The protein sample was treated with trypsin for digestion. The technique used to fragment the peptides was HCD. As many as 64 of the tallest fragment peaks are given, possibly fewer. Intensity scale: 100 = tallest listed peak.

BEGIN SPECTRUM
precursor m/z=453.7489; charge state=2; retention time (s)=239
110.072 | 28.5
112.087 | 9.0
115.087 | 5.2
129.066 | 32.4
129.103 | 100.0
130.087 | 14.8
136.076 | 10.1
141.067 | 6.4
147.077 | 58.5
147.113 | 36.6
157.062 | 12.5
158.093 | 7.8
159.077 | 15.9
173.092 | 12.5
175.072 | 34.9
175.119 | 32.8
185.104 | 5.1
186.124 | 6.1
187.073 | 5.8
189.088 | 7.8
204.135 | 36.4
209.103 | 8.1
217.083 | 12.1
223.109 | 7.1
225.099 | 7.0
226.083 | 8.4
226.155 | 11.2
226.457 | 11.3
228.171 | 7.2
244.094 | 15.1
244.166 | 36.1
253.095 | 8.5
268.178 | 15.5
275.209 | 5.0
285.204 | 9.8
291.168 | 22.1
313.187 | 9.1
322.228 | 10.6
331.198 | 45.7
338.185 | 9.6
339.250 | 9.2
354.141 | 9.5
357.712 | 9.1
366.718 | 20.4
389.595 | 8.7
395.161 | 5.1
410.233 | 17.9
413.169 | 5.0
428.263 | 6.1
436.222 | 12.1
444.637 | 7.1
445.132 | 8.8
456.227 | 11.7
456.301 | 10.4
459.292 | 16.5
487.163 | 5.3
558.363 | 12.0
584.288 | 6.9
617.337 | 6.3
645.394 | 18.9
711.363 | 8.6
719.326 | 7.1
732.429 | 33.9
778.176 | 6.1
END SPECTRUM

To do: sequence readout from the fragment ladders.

A neutral mass of 905.483 Da follows from the precursor at m/z 453.7489 with charge 2+.

Here is the y series, read from the C-terminus and starting from water plus a proton (19.018):
y1 147.113: +128.095 = K
y3 331.198: +184.085 = a gap that may be P + S (this step gives no order)
y4 459.292: +128.094 = K
y5 558.363: +99.071 = V
y6 645.394: +87.031 = S
y7 732.429: +87.035 = S
From: last y ion; to: whole peptide (MH+); difference: 174.06 = a gap that may be A + C, or S + S (this step gives no order)

Result: [174.06 Da]SSVK[184.085 Da]K, incomplete where a mass is shown.

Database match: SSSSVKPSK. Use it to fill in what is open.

Gap 174.06 -> SS (174.064)
Gap 184.085 -> PS (184.085)
Its calculated mass is 905.482 Da, and the precursor gives 905.483.

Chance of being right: 98%
Fragment assignments: y1-H2O (129.103) | a2 (147.077) | y3 (331.198) | y1 (147.113) | b2 (175.072) | y7 (732.429) | y7^2+ (366.718) | y6 (645.394) | y8^2+ (410.233) | y4 (459.292) | b3-H2O (244.094) | y1-NH3 (130.087) | b2-H2O (157.062) | y5 (558.363) | y3-H2O (313.187) | y7-H2O^2+ (357.712)